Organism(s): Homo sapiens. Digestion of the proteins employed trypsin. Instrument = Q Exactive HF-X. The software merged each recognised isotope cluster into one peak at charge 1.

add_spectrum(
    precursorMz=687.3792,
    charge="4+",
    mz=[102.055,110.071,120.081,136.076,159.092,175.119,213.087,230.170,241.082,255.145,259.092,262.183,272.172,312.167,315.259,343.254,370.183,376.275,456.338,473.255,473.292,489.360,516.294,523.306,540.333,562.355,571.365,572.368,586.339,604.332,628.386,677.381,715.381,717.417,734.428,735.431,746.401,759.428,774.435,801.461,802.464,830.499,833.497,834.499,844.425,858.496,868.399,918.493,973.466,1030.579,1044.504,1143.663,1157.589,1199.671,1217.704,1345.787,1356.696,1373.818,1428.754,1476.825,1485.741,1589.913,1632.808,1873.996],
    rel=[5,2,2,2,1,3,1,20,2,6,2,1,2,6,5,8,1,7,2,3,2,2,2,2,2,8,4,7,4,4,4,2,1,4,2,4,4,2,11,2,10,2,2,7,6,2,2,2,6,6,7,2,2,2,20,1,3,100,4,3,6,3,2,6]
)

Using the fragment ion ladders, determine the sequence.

Precursor (4+) at m/z 687.3792: neutral mass 2745.488 Da.

y series, read from the C-terminus, starting from water plus a proton (19.018):
y1 376.275: +357.257 = K(+229.16)
y2 562.355: +186.080 = W
y3 677.381: +115.026 = D
y4 774.435: +97.054 = P
y(n) 1345.787: +571.352 = unidentified residues
y(n) 1476.825: +131.038 = M
y(n) 1589.913: +113.088 = L/I
Going from the last y ion to the whole peptide (MH+): 1156.58 = unidentified residues

Series: b; read from: N-terminus; start: a proton (1.007):
b2 473.255: +472.248 = possibly D + Q, or E + N, or G + W, after taking off the terminal +229.16 (order not shown)
b3 586.339: +113.084 = L/I
b4 715.381: +129.042 = E
b5 844.425: +129.044 = E
b6 973.466: +129.041 = E
b7 1044.504: +71.038 = A
b8 1157.589: +113.085 = L/I
b(n) 1873.996: +716.407 = unidentified residues

Given the precursor mass, the b ion at 1873.996 and the y ion at 1345.787 break bonds that are 472.28 apart: possibly D + K(+229.16) (order not shown)
Given the precursor mass, the b ion at 1873.996 and the y ion at 774.435 break bonds that are 99.07 apart: V

Reading, N- to C-terminus: [gap 472.248]LEEEALLM[gap 472.28]VPDWK[+229.1629] (unresolved stretches are given as masses). L = Leu or Ile.

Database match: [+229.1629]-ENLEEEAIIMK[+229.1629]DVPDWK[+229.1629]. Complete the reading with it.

[+229.1629]-EN accounts for the 472.248 gap (calc. 472.248).
K[+229.1629]D accounts for the 472.28 gap (calc. 472.285).
Peptide mass: 2745.487 Da (calculated).

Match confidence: 0.99
Interpreted peaks: 230.17 = tag ion, 774.44 = y4, 562.36 = y2, 376.28 = y1, 1044.50 = b7, 844.43 = b5, 1874.00 = b12, 973.47 = b6, 102.06 = imm. E, 586.34 = b3, 1589.91 = y9, 1476.83 = y8, 473.26 = b2, 677.38 = y3, 1157.59 = b8, 1345.79 = y7, 159.09 = imm. W, 715.38 = b4